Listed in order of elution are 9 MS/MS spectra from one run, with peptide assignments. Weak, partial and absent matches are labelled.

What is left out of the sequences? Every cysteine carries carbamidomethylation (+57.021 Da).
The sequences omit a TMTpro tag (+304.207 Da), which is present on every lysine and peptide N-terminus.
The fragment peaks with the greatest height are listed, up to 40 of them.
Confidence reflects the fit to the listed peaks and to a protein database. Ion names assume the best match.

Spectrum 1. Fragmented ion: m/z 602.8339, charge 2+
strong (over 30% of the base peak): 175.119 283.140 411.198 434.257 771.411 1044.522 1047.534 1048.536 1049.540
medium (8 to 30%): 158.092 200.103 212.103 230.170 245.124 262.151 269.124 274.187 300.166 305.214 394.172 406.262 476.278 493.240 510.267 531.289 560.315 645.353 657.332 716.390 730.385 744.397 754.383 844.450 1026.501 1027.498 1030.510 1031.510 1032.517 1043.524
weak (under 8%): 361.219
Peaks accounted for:
m/z 158.092: y1-NH3
m/z 175.119: y1
m/z 245.124: y2-NH3
m/z 262.151: y2
m/z 283.140: internal-PNA
m/z 305.214: intact tag
m/z 361.219: y3
m/z 406.262: a1
m/z 411.198: internal-PNAQ
m/z 434.257: b1
m/z 510.267: internal-PNAQV
m/z 560.315: y5
m/z 645.353: b3
m/z 657.332: y6-NH3
m/z 716.390: b4
m/z 754.383: y7-NH3
m/z 771.411: y7
m/z 844.450: b5
Peptide call: EPNAQVSR (prob. 0.99)
Modifications: only the fixed ones; Intensity explained: 50%; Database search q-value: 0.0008; From protein: OCIA domain-containing protein 1 (Ociad1, Q5XIG4)

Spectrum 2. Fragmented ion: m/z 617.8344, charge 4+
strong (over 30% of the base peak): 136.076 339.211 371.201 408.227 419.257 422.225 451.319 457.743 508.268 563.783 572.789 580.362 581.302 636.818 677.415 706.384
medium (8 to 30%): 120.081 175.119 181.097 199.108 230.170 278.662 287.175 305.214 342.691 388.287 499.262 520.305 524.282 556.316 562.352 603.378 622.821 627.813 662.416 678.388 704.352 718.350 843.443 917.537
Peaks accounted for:
m/z 136.076: imm(Y)
m/z 305.214: intact tag
m/z 339.211: y3++
m/z 422.225: b4++
m/z 451.319: y1
m/z 457.743: b5++
m/z 499.262: b6-H2O++
m/z 508.268: b6++
m/z 520.305: b2
m/z 562.352: y2-H2O
m/z 563.783: b7-H2O++
m/z 572.789: b7++
m/z 580.362: y2
m/z 627.813: b8-H2O++
m/z 636.818: b8++
m/z 677.415: y3
m/z 678.388: a3
m/z 706.384: b3
m/z 718.350: b9++
m/z 843.443: b4
Peptide call: TNWHATEQYIIEPEK isolated at M+1 (prob. 0.98)
Modifications: only the fixed ones; Intensity explained: 67%; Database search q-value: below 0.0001; From protein: Dimethylglycine dehydrogenase, mitochondrial (Dmgdh, Q63342)

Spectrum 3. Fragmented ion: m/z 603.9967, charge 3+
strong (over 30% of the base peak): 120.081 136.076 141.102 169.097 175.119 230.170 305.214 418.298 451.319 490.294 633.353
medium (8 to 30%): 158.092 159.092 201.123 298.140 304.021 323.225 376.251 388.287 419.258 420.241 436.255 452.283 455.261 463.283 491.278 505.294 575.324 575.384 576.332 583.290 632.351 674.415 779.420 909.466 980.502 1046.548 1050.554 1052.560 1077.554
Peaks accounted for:
m/z 120.081: imm(F)
m/z 158.092: y1-NH3
m/z 159.092: imm(W)
m/z 175.119: y1
m/z 298.140: internal-PAE
m/z 305.214: intact tag
m/z 376.251: b1
m/z 505.294: b2
m/z 576.332: b3
m/z 632.351: y5
m/z 633.353: b4
m/z 779.420: y6
Peptide call: AEAGVPAEFGIWTR isolated at M+2 (prob. 0.99)
Modifications: only the fixed ones; Intensity explained: 44%; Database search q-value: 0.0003; From protein: Filamin A (Flna, A0A8I5ZV49)

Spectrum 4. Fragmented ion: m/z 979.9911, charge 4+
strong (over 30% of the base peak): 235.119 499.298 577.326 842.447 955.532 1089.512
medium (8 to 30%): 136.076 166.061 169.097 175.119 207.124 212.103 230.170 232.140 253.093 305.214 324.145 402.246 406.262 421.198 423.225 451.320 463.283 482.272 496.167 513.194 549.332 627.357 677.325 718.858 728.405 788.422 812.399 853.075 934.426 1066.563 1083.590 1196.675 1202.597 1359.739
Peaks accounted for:
m/z 136.076: imm(Y)
m/z 169.097: internal-PA
m/z 175.119: y1
m/z 207.124: internal-PH-CO
m/z 212.103: internal-NP
m/z 232.140: y2
m/z 235.119: internal-PH
m/z 253.093: internal-DH
m/z 305.214: intact tag
m/z 324.145: internal-HW
m/z 402.246: y4
m/z 406.262: b1
m/z 421.198: internal-PHW
m/z 463.283: b2
m/z 482.272: y5-NH3
m/z 499.298: y5
m/z 513.194: internal-PNGED
m/z 549.332: a3
m/z 577.326: b3
m/z 627.357: y6
m/z 677.325: internal-PVLDHD
m/z 718.858: b11++
m/z 728.405: y7
m/z 788.422: b5
m/z 842.447: y8
m/z 955.532: y9
m/z 1066.563: y10-NH3
m/z 1083.590: y10
m/z 1089.512: b8
m/z 1196.675: y11
m/z 1202.597: b9
m/z 1359.739: y12
Peptide call: TGNPNGEDLPHWPVLDHDEQYLQLNTQPAVGR isolated at M+2 (prob. 0.98)
Modifications: only the fixed ones; Intensity explained: 89%; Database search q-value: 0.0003

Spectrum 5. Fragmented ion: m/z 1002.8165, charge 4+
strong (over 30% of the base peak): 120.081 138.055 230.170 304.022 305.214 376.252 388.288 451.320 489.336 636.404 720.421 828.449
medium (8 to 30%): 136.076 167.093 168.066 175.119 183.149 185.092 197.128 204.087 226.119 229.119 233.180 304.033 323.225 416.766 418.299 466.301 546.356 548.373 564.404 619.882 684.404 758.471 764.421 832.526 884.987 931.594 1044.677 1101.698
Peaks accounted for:
m/z 120.081: imm(F)
m/z 197.128: internal-PV
m/z 229.119: internal-VE
m/z 305.214: intact tag
m/z 376.252: b1
m/z 451.320: y1
m/z 466.301: internal-PVVLG
m/z 489.336: b2
m/z 619.882: b9++
m/z 636.404: b3
m/z 684.404: b10++
m/z 720.421: y4
m/z 764.421: b11++
m/z 828.449: b13++
m/z 832.526: b5
m/z 884.987: b14++
m/z 931.594: b6
m/z 1044.677: b7
m/z 1101.698: b8
Peptide call: ALFPVVLGHECAGIVESVGPGVTNFKPGDK isolated at M+1 (prob. 0.90)
Modifications: only the fixed ones; Intensity explained: 59%; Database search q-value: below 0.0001; From protein: All-trans-retinol dehydrogenase [NAD(+)] ADH4 (Adh4, Q64563)

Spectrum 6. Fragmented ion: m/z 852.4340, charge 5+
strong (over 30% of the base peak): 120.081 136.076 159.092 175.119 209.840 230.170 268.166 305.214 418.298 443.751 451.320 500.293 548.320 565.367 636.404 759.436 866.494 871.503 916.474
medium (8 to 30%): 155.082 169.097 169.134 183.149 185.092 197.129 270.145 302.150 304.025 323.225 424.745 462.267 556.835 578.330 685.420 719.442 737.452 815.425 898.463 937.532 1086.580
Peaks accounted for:
m/z 120.081: imm(F)
m/z 136.076: imm(Y)
m/z 175.119: y1
m/z 305.214: intact tag
m/z 443.751: b5++
m/z 500.293: b6++
m/z 548.320: y4
m/z 556.835: b7++
Peptide call: TITHELLPSINDIAAVGPESFYATNDHYFADPYLR isolated at M+3 (prob. 0.55)

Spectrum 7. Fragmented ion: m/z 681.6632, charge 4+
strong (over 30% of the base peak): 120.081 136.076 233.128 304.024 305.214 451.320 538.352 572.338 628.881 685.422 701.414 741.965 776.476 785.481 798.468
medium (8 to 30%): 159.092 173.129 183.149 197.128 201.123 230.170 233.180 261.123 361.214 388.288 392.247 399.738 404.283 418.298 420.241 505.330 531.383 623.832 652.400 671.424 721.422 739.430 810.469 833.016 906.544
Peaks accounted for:
m/z 136.076: imm(Y)
m/z 173.129: internal-LS-CO
m/z 201.123: internal-LS
m/z 233.128: internal-PY-CO
m/z 261.123: internal-PY
m/z 305.214: intact tag
m/z 399.738: y4++
m/z 451.320: y1
m/z 538.352: y2
m/z 572.338: b7++
m/z 628.881: b8++
m/z 685.422: b9++
m/z 701.414: y3
m/z 741.965: b10++
m/z 776.476: b11-H2O++
m/z 785.481: b11++
m/z 798.468: y4
m/z 833.016: b12-H2O++
m/z 906.544: b13++
Peptide call: TLLRPEEILLSIEIPYSK isolated at M+1 (prob. 0.98)
Modifications: only the fixed ones; Intensity explained: 66%; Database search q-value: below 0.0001; From protein: Xanthine dehydrogenase/oxidase (Xdh, P22985)

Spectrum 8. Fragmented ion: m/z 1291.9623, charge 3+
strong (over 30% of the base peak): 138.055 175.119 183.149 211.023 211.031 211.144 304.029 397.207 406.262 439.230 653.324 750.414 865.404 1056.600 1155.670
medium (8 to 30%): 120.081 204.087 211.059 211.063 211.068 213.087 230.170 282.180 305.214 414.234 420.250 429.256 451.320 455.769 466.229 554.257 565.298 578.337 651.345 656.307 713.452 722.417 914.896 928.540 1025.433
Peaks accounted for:
m/z 120.081: imm(F)
m/z 175.119: y1
m/z 183.149: internal-PL-CO
m/z 211.144: internal-PL
m/z 213.087: internal-PD
m/z 282.180: internal-PLA
m/z 305.214: intact tag
m/z 397.207: internal-PLAD
m/z 406.262: b1
m/z 439.230: y3
m/z 554.257: y4
m/z 653.324: y5
m/z 656.307: internal-PLADCV
m/z 713.452: b4
m/z 865.404: y7
m/z 928.540: b7
m/z 1025.433: y8
m/z 1056.600: b8
m/z 1155.670: b9
Peptide call: TPPLGSAQVPLADCVLTFLAMECACPDVDTYR isolated at M+2 (prob. 0.90)
Modifications: only the fixed ones; Intensity explained: 57%; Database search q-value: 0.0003; From protein: Similar to indolethylamine N-methyltransferase, isoform CRA_a (Inmt, A6K0X3)

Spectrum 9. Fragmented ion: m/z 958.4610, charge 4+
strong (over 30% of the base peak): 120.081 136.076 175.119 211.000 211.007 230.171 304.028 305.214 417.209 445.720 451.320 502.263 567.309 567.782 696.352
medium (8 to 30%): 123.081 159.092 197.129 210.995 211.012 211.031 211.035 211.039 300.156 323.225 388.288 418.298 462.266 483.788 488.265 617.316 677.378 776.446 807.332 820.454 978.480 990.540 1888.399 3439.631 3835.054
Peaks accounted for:
m/z 120.081: imm(F)
m/z 136.076: imm(Y)
m/z 159.092: imm(W)
m/z 175.119: y1
m/z 305.214: intact tag
m/z 417.209: b4++
m/z 445.720: b5++
m/z 462.266: y4
m/z 502.263: b6++
m/z 567.309: b2
m/z 567.782: b7++
m/z 617.316: b8++
m/z 696.352: b3
m/z 978.480: y8
Peptide call: FDEHGIMVLGCGPYHIGSSVEFDWCAVSSIR isolated at M+1 (prob. 0.90)
Modifications: only the fixed ones; Intensity explained: 44%; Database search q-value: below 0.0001; From protein: Carbamoyl-phosphate synthase [ammonia], mitochondrial (Cps1, P07756)

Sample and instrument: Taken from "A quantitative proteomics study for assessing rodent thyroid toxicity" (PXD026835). This sample is of Rattus norvegicus origin. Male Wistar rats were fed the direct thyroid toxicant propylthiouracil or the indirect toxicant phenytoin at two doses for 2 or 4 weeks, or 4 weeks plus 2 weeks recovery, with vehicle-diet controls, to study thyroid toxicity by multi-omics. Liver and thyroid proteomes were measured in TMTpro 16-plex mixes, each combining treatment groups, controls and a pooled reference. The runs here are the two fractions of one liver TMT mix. Tissue lysed in RIPA buffer with inhibitors; SP3 digestion with trypsin; TMTpro 16-plex labelling; two fractions; nano-LC (UltiMate 3000, NanoMate ESI) on Q Exactive HF, top-15 data-dependent acquisition. Sample conditions: strain: Wistar (RjHan:WI), male; material: liver; fraction: 2. Proteins were digested with trypsin. Spectra from Q Exactive HF, fragmentation method HCD.